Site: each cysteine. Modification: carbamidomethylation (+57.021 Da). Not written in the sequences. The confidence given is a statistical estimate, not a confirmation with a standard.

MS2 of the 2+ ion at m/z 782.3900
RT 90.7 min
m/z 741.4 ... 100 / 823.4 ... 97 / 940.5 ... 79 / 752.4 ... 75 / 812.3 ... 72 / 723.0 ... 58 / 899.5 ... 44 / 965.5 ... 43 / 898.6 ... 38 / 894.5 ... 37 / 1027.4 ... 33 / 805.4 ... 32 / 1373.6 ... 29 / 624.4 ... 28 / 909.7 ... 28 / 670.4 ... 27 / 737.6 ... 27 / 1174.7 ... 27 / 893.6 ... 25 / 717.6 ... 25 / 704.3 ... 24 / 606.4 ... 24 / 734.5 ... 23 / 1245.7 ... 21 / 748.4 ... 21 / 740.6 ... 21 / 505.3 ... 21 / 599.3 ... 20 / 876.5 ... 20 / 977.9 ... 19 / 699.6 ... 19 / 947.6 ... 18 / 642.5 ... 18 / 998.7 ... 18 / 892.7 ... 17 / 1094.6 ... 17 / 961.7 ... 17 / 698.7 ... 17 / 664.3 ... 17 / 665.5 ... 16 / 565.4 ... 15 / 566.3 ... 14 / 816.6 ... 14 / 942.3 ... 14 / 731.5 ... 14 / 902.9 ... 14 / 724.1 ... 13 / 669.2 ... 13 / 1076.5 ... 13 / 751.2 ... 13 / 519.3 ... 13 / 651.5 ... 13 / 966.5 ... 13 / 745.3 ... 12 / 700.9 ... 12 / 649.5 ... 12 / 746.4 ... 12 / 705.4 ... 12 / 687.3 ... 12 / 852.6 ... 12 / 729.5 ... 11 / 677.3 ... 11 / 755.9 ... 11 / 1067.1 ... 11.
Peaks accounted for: y(6) = 624.4, y(7) +Q = 752.4, y(8) +A = 823.4, y(9) +A = 894.5, y(10) +A = 965.5, y(11) +E = 1094.6, b(5) = 599.3, b(6) +A = 670.4, b(7) +A = 741.4, b(8) +A = 812.3, b(9) +Q = 940.5, b(10) +S = 1027.4, b(11) +F = 1174.7, b(12) +A = 1245.7, b(13) +Q = 1373.6, y(5)-H2O = 519.3, y(6)-H2O = 606.4, y(9)-H2O = 876.5, y(10) M+1 = 966.5
Sequence: LDQIEAAAQSFAQAT
Chance of being right: 0.99
Precursor error: +5.0 ppm | Explained intensity: 48% | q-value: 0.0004 | Species: Mesomycoplasma hyopneumoniae | Stretches of unproven order: L1-I4, A14-T15

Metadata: Species listed for the study: Mesomycoplasma hyopneumoniae 232 and Mycoplasma feriruminatoris. Recorded for this sample: strain: 232; material: cells; medium: Hayflick medium without glucose with 0.5% sodium pyruvate; time: 48 h growth. Proteins were subjected to digestion with trypsin. Data were collected with CID fragmentation on LTQ Orbitrap Velos. Fragment masses are of low resolution, good to about 0.5 m/z.